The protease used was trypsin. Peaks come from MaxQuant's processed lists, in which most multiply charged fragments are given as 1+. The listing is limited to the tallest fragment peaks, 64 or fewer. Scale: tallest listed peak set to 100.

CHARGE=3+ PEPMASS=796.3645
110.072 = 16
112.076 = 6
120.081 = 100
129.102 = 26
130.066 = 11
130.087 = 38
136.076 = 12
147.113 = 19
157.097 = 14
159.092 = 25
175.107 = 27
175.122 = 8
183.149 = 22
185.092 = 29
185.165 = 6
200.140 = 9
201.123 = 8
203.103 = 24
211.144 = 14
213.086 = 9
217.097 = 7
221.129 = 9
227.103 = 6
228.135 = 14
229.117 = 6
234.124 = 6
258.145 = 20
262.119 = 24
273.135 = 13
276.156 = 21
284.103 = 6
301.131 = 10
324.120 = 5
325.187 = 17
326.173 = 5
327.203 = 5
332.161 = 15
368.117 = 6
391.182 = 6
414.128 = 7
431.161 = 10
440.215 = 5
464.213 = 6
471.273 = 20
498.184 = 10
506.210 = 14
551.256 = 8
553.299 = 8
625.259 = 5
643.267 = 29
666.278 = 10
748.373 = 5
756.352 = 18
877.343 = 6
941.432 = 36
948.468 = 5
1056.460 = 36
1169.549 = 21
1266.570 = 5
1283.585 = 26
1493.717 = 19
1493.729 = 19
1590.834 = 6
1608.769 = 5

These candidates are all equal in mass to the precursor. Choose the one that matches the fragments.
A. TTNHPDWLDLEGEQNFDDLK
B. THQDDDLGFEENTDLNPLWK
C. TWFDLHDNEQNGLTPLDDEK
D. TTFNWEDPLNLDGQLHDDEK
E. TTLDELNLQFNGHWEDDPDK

Candidate D.

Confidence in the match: 99%
Annotated peaks: 120.081 is imm(F), 130.087 is y(1)-NH3, 941.432 is y(8), 1056.460 is y(9), 643.267 is y(5), 185.092 is b(2)-H2O, 175.107 is a(2), 129.102 is y(1)-H2O, 1283.585 is y(11), 159.092 is imm(W), 203.103 is b(2), 262.119 is internal FN, 183.149 is internal PL-CO, 276.156 is y(2), 1169.549 is y(10), 258.145 is y(2)-H2O, 1493.729 is y(13), 147.113 is y(1), 756.352 is y(6), 325.187 is internal PLN, 110.072 is imm(H), 332.161 is b(3)-H2O, 211.144 is internal PL, 228.135 is internal LN, 506.210 is y(4), 273.135 is internal NW-CO, 301.131 is internal NW, 200.140 is internal LN-CO, 213.086 is internal DP, 201.123 is internal LD-CO, 553.299 is internal PLNLD, 368.117 is internal HDD, 229.117 is internal LD, 234.124 is internal FN-CO, 464.213 is b(4), 391.182 is y(3), 877.343 is b(7)-NH3, 625.259 is y(5)-H2O, 440.215 is internal DPLN, 1266.570 is y(11)-NH3, 326.173 is internal DPL